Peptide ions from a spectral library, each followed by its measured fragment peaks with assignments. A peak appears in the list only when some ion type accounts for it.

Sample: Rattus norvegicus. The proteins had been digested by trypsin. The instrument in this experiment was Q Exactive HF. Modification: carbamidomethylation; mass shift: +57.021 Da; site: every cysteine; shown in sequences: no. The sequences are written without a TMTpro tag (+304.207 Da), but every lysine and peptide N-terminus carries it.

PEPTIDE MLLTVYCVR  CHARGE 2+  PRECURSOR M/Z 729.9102
136.076	35	imm. Y
158.092	13	y1-NH3
175.119	100	y1
257.161	11	y2-NH3
305.214	45	cleaved tag
417.192	12	y3-NH3
436.255	36	b1
549.339	28	b2
580.254	13	y4-NH3
597.282	12	y4
662.423	25	b3
696.349	12	y5
745.461	18	b4-H2O
763.470	35	b4
797.397	24	y6
844.528	16	b5-H2O
862.539	29	b5
910.481	27	y7
1023.566	46	y8
1025.603	12	b6
Estimated confidence: strong, 90%
Other candidates: MLITVYCVR (very weak, 10%)